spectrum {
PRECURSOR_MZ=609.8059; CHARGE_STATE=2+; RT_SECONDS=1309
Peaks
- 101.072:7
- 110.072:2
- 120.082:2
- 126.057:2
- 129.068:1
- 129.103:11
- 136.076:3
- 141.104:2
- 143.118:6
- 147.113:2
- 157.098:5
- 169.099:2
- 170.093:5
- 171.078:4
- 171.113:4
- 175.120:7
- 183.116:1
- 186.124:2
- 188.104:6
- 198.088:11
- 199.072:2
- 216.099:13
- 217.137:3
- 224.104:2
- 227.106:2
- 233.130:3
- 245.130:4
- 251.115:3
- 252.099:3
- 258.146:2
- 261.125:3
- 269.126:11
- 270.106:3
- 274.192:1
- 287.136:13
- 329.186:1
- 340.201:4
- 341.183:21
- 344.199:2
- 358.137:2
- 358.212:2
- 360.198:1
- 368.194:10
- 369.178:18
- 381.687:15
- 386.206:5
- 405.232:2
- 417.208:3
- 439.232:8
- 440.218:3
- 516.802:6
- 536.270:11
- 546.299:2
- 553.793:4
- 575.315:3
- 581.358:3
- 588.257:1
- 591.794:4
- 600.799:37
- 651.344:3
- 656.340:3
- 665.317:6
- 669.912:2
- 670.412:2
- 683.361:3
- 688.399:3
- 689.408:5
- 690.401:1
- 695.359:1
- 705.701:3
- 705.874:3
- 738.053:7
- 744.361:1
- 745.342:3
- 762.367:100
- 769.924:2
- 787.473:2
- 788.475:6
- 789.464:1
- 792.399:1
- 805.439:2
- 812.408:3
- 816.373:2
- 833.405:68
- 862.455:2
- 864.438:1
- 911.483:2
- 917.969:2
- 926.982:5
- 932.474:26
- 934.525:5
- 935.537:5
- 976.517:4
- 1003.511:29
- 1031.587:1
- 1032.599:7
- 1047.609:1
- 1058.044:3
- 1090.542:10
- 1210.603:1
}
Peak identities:
175.120,y1
274.192,y2
405.232,y3
536.270,y4
665.317,y5
762.367,y6
381.687,y6^2
833.405,y7
417.208,y7^2
932.474,y8
1003.511,y9
1090.542,y10
216.099,b2
287.136,b3
386.206,b4
744.361,y6-H2O
745.342,y6-NH3
816.373,y7-NH3
198.088,b2-H2O
199.072,b2-NH3
269.126,b3-H2O
368.194,b4-H2O
369.178,b4-NH3
439.232,b5-H2O
440.218,b5-NH3
101.072,a1
188.104,a2
358.212,a4
600.799,prec-H2O^2
141.104,int(AP-CO)
143.118,int(AV-CO)
169.099,int(AP)
171.113,int(AV)
227.106,int(PE)
258.146,int(SAV)
329.186,int(SAVA)
588.257,int(PEMMV)
Likeliest peptide: QSAVAPEMMVR (0.99)
PTMs: none
Formula: C50H87N15O16S2
Theoretical neutral mass: 1217.5897 Da
Explained intensity: 68%
Bond coverage: 10 of 10
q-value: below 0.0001
Protein's organism: Nitratidesulfovibrio vulgaris
Probably mixed in: GKPFVITAVER (2+), giving b2 186.124, y5 575.315, y6 688.399, y7 787.473, y9 1031.587

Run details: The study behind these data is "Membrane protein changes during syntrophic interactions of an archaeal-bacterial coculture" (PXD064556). The study covers Nitratidesulfovibrio vulgaris str. Hildenborough and Methanococcus maripaludis S2. Sample conditions: material: whole cells; medium: CCMA medium, anaerobic, 37 °C; time: stationary phase. Proteolytic enzyme: trypsin. Note that the data were acquired on Orbitrap Exploris 480 with HCD fragmentation.